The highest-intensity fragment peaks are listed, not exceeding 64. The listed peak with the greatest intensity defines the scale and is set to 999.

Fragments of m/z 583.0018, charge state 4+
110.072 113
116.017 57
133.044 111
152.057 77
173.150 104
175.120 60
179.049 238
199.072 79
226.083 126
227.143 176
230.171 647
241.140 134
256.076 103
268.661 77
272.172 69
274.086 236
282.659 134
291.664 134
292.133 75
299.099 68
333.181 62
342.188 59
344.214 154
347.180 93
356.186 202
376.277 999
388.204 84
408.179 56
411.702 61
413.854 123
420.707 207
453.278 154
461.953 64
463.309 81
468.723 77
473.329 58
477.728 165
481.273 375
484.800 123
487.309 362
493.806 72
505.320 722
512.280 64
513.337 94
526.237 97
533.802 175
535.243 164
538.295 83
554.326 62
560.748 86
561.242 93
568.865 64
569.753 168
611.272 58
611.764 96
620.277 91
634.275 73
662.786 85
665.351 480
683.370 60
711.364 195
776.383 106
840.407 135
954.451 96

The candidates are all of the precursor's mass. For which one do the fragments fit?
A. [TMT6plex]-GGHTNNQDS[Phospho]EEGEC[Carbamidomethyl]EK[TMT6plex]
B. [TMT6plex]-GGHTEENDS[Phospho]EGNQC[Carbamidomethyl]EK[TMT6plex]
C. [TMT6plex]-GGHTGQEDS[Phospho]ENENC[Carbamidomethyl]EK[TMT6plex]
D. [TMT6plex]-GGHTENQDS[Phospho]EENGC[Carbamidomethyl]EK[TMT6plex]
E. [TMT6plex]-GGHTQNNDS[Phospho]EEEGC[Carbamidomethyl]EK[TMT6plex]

It is B, [TMT6plex]-GGHTEENDS[Phospho]EGNQC[Carbamidomethyl]EK[TMT6plex]. How many b and y ions does each candidate match? 8 for A, 15 for B, 8 for C, 10 for D and 8 for E.

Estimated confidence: 0.99
Interpreted peaks: 110.072 = H immonium, 133.044 = C(cam) immonium, 230.171 = whole tag, 241.140 = b3++, 282.659 = b4-H2O++, 291.664 = b4++, 333.181 = y3++, 344.214 = b2, 347.180 = b5-H2O++, 356.186 = b5++, 376.277 = y1, 388.204 = y4-H2O++, 411.702 = b6-H2O++, 420.707 = b6++, 453.278 = a3, 468.723 = b7-H2O++, 477.728 = b7++, 481.273 = b3, 487.309 = y2-H2O, 505.320 = y2, 526.237 = b8-H2O++, 535.243 = b8++, 569.753 = b9-H3PO4++, 634.275 = b10-H3PO4++, 662.786 = b11-H3PO4++, 665.351 = y3, 683.370 = a5, 711.364 = b5, 776.383 = y4-NH3, 840.407 = b6, 954.451 = b7